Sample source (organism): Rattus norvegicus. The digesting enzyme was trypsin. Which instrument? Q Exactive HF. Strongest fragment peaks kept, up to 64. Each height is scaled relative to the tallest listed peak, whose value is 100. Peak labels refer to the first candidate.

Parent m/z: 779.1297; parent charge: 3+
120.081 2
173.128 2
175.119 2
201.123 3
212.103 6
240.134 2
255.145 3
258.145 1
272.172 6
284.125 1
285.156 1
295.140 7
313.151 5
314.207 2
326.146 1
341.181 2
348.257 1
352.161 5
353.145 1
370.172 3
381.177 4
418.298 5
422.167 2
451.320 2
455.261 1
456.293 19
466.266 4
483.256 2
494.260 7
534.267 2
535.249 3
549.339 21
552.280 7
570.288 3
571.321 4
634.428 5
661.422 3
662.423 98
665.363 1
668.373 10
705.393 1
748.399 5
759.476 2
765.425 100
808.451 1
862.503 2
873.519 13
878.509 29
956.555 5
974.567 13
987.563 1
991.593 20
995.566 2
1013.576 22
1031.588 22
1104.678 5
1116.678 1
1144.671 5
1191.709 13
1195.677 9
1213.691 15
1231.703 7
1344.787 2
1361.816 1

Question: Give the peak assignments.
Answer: 175.119 = y1 +R | 272.172 = y2 +P | 456.293 = y4 +AI | 571.321 = y5 +D | 668.373 = y6 +P | 765.425 = y7 +P | 878.509 = y8 +I | 991.593 = y9 +L | 1104.678 = y10 +L | 1191.709 = y11 +S | 1361.816 = y13 +GI | 418.298 = b1 +[TMTpro]-L | 549.339 = b2 +M | 662.423 = b3 +I | 759.476 = b4 +P | 873.519 = b5 +N | 974.567 = b6 +T | 1031.588 = b7 +G | 1144.671 = b8 +I | 1231.703 = b9 +S | 1344.787 = b10 +L | 255.145 = y2-NH3 | 748.399 = y7-NH3 | 956.555 = b6-H2O | 1013.576 = b7-H2O | 1213.691 = b9-H2O | 634.428 = a3 | 1116.678 = a8 | 173.128 = int IS-CO | 201.123 = int IS | 212.103 = int PN | 240.134 = int GIS-H2O | 258.145 = int GIS | 284.125 = int PDA | 295.140 = int PNT-H2O | 313.151 = int PNT | 314.207 = int ISL | 370.172 = int PNTG | 381.177 = int PPDA | 483.256 = int PNTGI | 494.260 = int PPDAI | 570.288 = int PNTGIS

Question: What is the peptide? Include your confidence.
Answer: [TMTpro]-LMIPNTGISLLIPPDAIPR, probability 99%

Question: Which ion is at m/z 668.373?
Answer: The ion y6 accounts for m/z 668.373: the last 6 residues (PDAIPR), charge 1+.

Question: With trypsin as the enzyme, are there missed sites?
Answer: Count: 0.

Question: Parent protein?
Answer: Netrin receptor UNC5A (Unc5a, O08721), residues 510 to 528.